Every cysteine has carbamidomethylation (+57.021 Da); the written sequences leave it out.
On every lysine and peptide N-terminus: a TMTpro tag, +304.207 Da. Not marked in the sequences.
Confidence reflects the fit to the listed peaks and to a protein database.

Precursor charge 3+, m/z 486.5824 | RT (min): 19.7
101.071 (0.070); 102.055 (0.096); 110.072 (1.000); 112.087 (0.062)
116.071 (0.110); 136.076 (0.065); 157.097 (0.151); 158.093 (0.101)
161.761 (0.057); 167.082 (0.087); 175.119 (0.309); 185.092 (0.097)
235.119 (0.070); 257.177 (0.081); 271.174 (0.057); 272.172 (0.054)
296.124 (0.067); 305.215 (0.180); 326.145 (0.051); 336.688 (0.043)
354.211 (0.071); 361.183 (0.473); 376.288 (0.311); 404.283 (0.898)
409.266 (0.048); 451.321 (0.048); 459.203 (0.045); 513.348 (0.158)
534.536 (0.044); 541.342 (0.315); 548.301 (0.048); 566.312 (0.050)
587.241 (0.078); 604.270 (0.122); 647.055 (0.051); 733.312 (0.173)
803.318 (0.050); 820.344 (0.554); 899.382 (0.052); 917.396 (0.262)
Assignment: VHPSEQDGER
P(correct): 99%
Modifications: only the fixed ones; Formula: C54[13C]7H97N17[15N]2O22; Calculated mass: 1456.7231 Da; Precursor mass error: +1.5 ppm; Share of listed intensity explained: 88%; Backbone bonds with an ion: 7 of 9; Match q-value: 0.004; Species: Homo sapiens; Residues the ladder does not order: Q6-D7, G8-E9
Ions assigned:
- immonium Q, 101.071
- immonium E, 102.055
- immonium H, 110.072
- immonium R-NH3, 112.087
- internal-PS-CO, 157.097
- y1-NH3, 158.093
- internal-PS-H2O, 167.082
- y1, 175.119
- internal-PS, 185.092
- internal-HP, 235.119
- b2++, 271.174
- whole tag, 305.215
- b4-H2O++, 354.211
- y3, 361.183
- a1, 376.288
- b1, 404.283
- y8++, 459.203
- a2, 513.348
- b2, 541.342
- y5-NH3, 587.241
- y5, 604.270
- y6, 733.312
- y7-NH3, 803.318
- y7, 820.344
- y8-H2O, 899.382
- y8, 917.396

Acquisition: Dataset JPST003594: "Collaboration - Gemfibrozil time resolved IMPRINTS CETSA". The sample originates from Homo sapiens. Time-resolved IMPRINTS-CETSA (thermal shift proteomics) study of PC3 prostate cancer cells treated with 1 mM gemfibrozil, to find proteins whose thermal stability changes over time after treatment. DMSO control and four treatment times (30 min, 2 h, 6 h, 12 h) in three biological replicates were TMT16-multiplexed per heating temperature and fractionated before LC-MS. Sample details: strain: PC3; fraction: 18. The proteins were cleaved with trypsin. Tandem mass spectra were obtained on Q Exactive by means of HCD fragmentation.